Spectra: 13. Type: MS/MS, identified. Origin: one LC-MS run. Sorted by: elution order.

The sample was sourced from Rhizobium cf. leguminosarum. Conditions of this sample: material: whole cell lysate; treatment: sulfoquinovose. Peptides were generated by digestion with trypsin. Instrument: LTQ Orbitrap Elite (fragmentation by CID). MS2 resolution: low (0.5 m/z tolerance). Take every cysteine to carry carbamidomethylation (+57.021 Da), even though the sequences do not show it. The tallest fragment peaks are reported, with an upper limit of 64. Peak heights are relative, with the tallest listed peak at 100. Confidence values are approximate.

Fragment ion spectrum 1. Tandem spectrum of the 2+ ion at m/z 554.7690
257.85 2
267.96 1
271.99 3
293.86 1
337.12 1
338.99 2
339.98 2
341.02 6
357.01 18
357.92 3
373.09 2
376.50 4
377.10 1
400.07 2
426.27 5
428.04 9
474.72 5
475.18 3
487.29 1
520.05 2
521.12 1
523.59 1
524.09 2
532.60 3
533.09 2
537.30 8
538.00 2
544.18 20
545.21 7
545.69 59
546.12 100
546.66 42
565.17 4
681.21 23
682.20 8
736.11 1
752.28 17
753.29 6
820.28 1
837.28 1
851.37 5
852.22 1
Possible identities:
1) CPVAHGNTPR (confidence 99%)
Monoisotopic mass: 1107.5244 Da
Stretches of unproven order: G6-N7, P9-R10
Ions assigned:
y2 271.99
y3 373.09
y5 544.18
y6 681.21
y6^2 341.02
y7 752.28
y7^2 376.50
y8 851.37
y8^2 426.27
y9^2 474.72
b3 357.01
b4 428.04
b5 565.17
b8 837.28
b3-17 339.98
a4 400.07
p-18^2 546.12
b3+i 357.92
y5+i 545.21
y6+i 682.20
y7+i 753.29
y8+i 852.22

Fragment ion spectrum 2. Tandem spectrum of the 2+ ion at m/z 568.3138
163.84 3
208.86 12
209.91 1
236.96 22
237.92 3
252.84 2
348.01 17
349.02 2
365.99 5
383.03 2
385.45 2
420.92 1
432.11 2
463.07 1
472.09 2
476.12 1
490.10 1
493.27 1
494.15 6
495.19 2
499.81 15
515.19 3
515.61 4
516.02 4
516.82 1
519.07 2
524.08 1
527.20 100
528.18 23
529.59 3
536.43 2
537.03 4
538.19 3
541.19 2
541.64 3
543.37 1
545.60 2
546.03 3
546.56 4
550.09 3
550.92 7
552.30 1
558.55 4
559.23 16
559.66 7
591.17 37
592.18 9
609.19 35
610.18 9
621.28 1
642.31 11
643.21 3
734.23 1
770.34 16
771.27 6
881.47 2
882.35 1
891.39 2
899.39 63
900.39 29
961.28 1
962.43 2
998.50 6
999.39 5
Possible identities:
1) HVEKDPALAR (confidence 99%)
Monoisotopic mass: 1134.6146 Da
Stretches of unproven order: P6-R10
Ions assigned:
y5 527.20
y6 642.31
y7 770.34
y8 899.39
y9 998.50
y9^2 499.81
b2 236.96
b3 365.99
b4 494.15
b5 609.19
y8-18 881.47
b3-18 348.01
b5-18 591.17
p-18^2 559.23
b4+i 495.19
y5+i 528.18
b5+i 610.18
y6+i 643.21
y7+i 771.27
y8+i 900.39
y9+i 999.39

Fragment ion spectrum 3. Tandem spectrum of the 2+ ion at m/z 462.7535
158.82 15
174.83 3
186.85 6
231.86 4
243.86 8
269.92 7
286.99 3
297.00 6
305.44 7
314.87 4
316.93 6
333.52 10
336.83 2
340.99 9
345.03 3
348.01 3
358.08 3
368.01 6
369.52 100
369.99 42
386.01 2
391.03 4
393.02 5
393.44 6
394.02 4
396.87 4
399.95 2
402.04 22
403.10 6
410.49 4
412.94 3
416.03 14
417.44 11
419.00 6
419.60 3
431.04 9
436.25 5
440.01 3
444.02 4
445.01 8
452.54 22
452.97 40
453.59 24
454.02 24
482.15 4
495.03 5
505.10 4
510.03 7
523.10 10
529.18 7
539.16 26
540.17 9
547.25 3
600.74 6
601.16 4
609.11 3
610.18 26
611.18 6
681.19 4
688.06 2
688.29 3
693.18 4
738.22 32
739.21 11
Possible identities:
1) SVGAAHGIGR (confidence 99%)
Monoisotopic mass: 923.4937 Da
Stretches of unproven order: S1-V2, G9-R10
Ions assigned:
y3 345.03
y4 402.04
y5 539.16
y6 610.18
y7 681.19
y7^2 340.99
y8 738.22
y8^2 369.52
b3 243.86
b5 386.01
b6 523.10
b8 693.18
b4-18 297.00
b5-18 368.01
b6-18 505.10
a2 158.82
a4 286.99
a5 358.08
p-18^2 453.59
y4+i 403.10
y5+i 540.17
y6+i 611.18
y8+i 739.21

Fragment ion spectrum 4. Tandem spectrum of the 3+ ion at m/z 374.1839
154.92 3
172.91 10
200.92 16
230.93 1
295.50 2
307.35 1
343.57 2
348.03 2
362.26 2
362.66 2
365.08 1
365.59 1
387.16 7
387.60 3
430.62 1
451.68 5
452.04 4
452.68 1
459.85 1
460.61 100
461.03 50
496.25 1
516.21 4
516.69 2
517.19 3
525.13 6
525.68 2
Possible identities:
1) AEFSATTHTR (confidence 90%)
Monoisotopic mass: 1119.5309 Da
Stretches of unproven order: A1-E2, S4-R10
Ions assigned:
y7^2 387.16
y8^2 460.61
b2 200.92
a2 172.91

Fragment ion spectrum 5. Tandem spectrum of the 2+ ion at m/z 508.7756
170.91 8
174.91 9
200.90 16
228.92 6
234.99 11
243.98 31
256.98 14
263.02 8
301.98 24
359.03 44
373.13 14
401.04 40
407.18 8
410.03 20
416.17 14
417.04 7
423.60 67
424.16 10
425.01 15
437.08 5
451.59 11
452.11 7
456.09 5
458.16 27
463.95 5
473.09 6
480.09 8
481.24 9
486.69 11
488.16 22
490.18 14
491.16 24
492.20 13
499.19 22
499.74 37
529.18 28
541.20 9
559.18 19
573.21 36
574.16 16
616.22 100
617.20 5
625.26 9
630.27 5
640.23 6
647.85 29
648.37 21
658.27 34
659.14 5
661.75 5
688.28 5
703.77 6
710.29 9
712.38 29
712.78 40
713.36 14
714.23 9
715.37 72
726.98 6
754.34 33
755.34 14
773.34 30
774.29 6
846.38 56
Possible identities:
1) GIMVSAVDPK (confidence 99%)
Monoisotopic mass: 1015.5372 Da
Stretches of unproven order: G1-I2, P9-K10
Ions assigned:
y2 243.98
y3 359.03
y4 458.16
y5 529.18
y6 616.22
y7 715.37
y8 846.38
y8^2 423.60
b2 170.91
b3 301.98
b4 401.04
b5 488.16
b6 559.18
b7 658.27
b8 773.34
b6-18 541.20
b7-18 640.23
a4 373.13
a7 630.27
p-18^2 499.74
y6+i 617.20
b7+i 659.14
b8+i 774.29

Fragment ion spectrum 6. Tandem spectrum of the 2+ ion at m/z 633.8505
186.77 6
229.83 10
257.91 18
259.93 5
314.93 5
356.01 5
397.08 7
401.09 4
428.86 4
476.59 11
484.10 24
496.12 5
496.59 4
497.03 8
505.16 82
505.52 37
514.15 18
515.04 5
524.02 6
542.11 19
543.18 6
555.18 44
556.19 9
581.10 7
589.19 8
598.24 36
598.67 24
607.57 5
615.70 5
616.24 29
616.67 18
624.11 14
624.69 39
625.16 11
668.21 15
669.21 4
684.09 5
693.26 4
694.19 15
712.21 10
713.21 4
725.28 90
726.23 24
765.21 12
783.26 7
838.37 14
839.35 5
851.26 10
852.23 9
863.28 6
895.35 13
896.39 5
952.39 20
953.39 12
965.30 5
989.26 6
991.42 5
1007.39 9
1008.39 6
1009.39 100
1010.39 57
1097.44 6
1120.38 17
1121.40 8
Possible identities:
1) AWGGGLGLASHLK (confidence 99%)
Monoisotopic mass: 1265.6881 Da
Stretches of unproven order: none
Ions assigned:
y2 259.93
y3 397.08
y4 484.10
y5 555.18
y6 668.21
y7 725.28
y8 838.37
y9 895.35
y10 952.39
y10^2 476.59
y11 1009.39
y11^2 505.16
y12^2 598.24
b2 257.91
b3 314.93
b6 542.11
b8 712.21
b9 783.26
b11 1007.39
b12 1120.38
y11-18 991.42
y11-18^2 496.12
y12-18^2 589.19
b6-18 524.02
b7-18 581.10
b8-18 694.19
b9-18 765.21
b11-18 989.26
a2 229.83
a5 401.09
a6 514.15
p-18^2 624.69
b6+i 543.18
y5+i 556.19
y6+i 669.21
b8+i 713.21
y7+i 726.23
y8+i 839.35
y9+i 896.39
y10+i 953.39
b11+i 1008.39
y11+i 1010.39
b12+i 1121.40

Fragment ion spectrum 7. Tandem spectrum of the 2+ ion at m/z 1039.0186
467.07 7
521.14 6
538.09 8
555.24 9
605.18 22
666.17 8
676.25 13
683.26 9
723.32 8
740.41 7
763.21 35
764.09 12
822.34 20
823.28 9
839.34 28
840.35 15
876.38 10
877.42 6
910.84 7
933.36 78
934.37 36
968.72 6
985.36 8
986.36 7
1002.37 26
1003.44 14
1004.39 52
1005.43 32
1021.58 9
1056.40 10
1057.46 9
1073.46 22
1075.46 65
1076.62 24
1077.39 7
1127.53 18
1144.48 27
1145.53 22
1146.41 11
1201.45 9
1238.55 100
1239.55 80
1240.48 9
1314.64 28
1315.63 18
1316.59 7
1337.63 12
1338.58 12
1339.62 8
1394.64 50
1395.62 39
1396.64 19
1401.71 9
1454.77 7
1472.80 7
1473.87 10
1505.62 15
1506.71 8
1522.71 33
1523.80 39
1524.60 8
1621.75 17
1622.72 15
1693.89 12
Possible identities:
1) AANQAVQGVYAAGLSASGGDAAK (confidence 99%)
Monoisotopic mass: 2076.0236 Da
Stretches of unproven order: A1-N3, Q4-A5, S17-K23
Ions assigned:
y7 605.18
y8 676.25
y9 763.21
y10 876.38
y11 933.36
y11^2 467.07
y12 1004.39
y13 1075.46
y14 1238.55
y15 1337.63
y16 1394.64
y17 1522.71
y18 1621.75
y20^2 910.84
b6 555.24
b7 683.26
b8 740.41
b9 839.34
b10 1002.37
b11 1073.46
b12 1144.48
b13 1201.45
b14 1314.64
b15 1401.71
b16 1472.80
y17-17 1505.62
b7-17 666.17
b8-17 723.32
b9-17 822.34
b10-17 985.36
b11-17 1056.40
b12-17 1127.53
b16-18 1454.77
b6-17 or y13^2 538.09
y9+i 764.09
b9-17+i 823.28
b9+i 840.35
y10+i 877.42
y11+i 934.37
y12+i 1005.43
y13+i 1076.62
b12+i 1145.53
y14+i 1239.55
b14+i 1315.63
y15+i 1338.58
y16+i 1395.62
y17-17+i 1506.71
y17+i 1523.80
y18+i 1622.72

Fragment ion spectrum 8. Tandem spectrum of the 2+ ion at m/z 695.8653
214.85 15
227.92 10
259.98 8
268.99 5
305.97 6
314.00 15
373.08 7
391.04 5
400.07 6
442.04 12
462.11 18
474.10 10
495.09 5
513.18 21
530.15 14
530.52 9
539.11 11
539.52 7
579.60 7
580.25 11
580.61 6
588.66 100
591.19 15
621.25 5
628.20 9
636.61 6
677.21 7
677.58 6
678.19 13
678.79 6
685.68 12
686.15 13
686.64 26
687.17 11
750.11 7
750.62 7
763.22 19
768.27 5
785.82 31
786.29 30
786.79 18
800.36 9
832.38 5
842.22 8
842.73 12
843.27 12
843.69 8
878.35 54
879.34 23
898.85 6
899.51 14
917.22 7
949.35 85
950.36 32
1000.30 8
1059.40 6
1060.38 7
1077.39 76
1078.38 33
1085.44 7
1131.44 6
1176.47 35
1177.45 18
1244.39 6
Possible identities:
1) TLVQADATEAMLK (confidence 99%)
Monoisotopic mass: 1389.7174 Da
Stretches of unproven order: T1-L2, A7-T8
Ions assigned:
y2 259.98
y3 391.04
y4 462.11
y5 591.19
y7 763.22
y8 878.35
y9 949.35
y10 1077.39
y10^2 539.11
y11 1176.47
y11^2 588.66
b3 314.00
b4 442.04
b5 513.18
b6 628.20
b8 800.36
b10 1000.30
b11 1131.44
b12 1244.39
y10-18 1059.40
y10-17 1060.38
y10-18^2 530.15
b5-18 495.09
p-18^2 686.64
y8+i 879.34
y9+i 950.36
y10+i 1078.38
y11+i 1177.45

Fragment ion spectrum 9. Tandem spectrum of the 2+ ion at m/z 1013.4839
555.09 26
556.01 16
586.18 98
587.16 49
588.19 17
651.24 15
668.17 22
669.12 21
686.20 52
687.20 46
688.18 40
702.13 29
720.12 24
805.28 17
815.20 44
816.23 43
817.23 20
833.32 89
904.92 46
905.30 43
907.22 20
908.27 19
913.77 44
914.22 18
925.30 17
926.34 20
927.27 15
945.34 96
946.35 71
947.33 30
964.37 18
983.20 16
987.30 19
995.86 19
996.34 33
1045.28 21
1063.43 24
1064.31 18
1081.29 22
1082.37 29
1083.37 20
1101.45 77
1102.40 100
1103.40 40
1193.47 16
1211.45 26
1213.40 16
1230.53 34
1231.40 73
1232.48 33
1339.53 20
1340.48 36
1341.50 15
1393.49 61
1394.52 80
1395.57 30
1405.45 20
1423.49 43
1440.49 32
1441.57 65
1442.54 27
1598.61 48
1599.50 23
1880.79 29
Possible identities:
1) ITLDGFYDGVEETPDNIK (confidence 90%)
Monoisotopic mass: 2024.9579 Da
Stretches of unproven order: I1-D8, G9-V10, P14-K18
Ions assigned:
y5 586.18
y8 945.34
y10 1101.45
b8 925.30
b10 1081.29
b12 1339.53
b13 1440.49
b8-18 907.22
b9-18 964.37
b10-18 1063.43
y5+i 587.16
y8+i 946.35
b10-18+i 1064.31

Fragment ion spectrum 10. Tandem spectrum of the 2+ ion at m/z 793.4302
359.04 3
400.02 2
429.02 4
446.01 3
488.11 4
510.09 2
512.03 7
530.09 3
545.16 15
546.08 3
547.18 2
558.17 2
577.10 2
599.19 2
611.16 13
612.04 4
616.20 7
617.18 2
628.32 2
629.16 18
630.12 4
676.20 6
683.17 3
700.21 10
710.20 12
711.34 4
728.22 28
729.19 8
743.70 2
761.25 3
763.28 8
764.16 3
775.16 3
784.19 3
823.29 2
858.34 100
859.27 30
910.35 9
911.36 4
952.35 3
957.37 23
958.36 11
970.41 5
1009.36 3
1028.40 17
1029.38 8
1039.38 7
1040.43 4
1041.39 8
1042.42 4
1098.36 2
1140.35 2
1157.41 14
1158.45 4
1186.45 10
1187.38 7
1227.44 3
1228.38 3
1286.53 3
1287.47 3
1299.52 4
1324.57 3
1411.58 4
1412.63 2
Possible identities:
1) VSLEEAVPALMALDK (confidence 99%)
Monoisotopic mass: 1584.8433 Da
Stretches of unproven order: V1-L3, A9-L10, A12-L13, D14-K15
Ions assigned:
y4 446.01
y5 577.10
y7 761.25
y8 858.34
y9 957.37
y10 1028.40
y11 1157.41
y12 1286.53
b5 558.17
b6 629.16
b7 728.22
b10 1009.36
b13 1324.57
b6-18 611.16
b7-18 710.20
a5 530.09
a14 1411.58
y13^2 or a7 700.21
b6-18+i 612.04
b6+i 630.12
b7-18+i 711.34
b7+i 729.19
y8+i 859.27
y9+i 958.36
y10+i 1029.38
y11+i 1158.45
y12+i 1287.47

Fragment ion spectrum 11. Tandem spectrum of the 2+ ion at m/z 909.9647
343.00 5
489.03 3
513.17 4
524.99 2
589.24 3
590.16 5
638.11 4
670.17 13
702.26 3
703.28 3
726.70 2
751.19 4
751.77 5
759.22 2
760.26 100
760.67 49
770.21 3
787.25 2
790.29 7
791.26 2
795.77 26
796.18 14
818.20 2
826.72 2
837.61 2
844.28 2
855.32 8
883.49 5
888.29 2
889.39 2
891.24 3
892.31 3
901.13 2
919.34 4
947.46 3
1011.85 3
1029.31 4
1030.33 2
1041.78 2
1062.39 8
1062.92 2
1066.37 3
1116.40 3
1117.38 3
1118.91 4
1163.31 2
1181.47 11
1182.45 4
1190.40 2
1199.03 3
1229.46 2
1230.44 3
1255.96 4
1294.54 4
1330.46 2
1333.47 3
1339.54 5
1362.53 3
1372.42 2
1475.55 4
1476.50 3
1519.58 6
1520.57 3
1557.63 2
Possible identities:
1) DIAPQIDFESLTNLSR (confidence 99%)
Monoisotopic mass: 1817.9159 Da
Stretches of unproven order: D1-I2, P4-Q5, N13-L14, S15-R16
Ions assigned:
y4 489.03
y5 590.16
y6 703.28
y7 790.29
y8 919.34
y9 1066.37
y10 1181.47
y11 1294.54
y13 1519.58
y13^2 760.26
y14^2 795.77
b6 638.11
b9 1029.31
b10 1116.40
b11 1229.46
b12 1330.46
b14 1557.63
y7+i 791.26
b9+i 1030.33
y10+i 1182.45
y13+i 1520.57

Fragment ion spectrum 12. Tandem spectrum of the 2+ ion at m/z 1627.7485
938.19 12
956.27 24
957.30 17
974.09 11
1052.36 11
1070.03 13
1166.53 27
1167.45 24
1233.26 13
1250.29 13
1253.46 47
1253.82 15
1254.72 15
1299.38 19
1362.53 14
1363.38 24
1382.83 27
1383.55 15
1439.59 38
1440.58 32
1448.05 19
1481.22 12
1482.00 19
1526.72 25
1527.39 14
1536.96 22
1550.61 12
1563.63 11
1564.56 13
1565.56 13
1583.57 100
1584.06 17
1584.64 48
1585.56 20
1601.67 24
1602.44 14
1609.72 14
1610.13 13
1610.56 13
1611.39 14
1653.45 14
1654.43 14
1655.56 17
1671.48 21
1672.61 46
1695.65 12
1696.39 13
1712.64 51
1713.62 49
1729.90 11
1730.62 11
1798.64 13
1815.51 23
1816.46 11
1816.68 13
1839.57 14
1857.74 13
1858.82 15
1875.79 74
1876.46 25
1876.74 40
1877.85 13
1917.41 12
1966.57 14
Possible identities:
1) ATATQWQWNYEYEGSGESPLAFDSYLLK (confidence 90%)
Monoisotopic mass: 3253.4880 Da
Stretches of unproven order: A1-Y10, G16-E17, P19-K28
Ions assigned:
y10 1166.53
y11 1253.46
y13 1439.59
y14 1526.72
y15 1583.57
y16 1712.64
y17 1875.79
b10 1250.29
b13 1671.48
b15 1815.51
y9-17 1052.36
y16-17 1695.65
y17-18 1857.74
b10-17 1233.26
b11-17 1362.53
b13-18 1653.45
b15-17 1798.64
y17^2 or y8-18 938.19
y8 or b8-17 956.27
y10+i 1167.45
y13+i 1440.58
y16+i 1713.62
b15+i 1816.46
y17-18+i 1858.82

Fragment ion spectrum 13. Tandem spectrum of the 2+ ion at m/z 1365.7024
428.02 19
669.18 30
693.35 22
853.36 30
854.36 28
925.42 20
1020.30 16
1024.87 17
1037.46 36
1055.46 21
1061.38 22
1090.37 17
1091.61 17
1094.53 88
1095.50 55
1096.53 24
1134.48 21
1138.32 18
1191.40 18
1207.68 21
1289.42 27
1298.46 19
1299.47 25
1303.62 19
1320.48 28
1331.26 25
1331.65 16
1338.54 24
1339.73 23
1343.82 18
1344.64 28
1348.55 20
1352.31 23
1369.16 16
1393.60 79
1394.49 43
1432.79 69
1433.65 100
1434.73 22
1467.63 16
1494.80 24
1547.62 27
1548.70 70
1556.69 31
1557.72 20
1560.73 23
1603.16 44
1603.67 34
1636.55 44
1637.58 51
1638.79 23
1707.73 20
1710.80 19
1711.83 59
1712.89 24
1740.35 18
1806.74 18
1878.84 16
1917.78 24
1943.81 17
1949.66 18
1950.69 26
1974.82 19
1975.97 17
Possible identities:
1) LADDMLETMYDAPGIGLAAIQIGVPR (confidence 90%)
Monoisotopic mass: 2729.3768 Da
Stretches of unproven order: L1-M9, A12-G14, A19-I20, Q21-I22, G23-R26
Ions assigned:
y4 428.02
y6 669.18
y8 853.36
y10 1037.46
y11 1094.53
y12 1207.68
y15 1432.79
y16 1547.62
y17 1710.80
b9 1020.30
b11 1298.46
b15 1636.55
b17 1806.74
y14-17 1344.64
y11+i 1095.50
b15+i 1637.58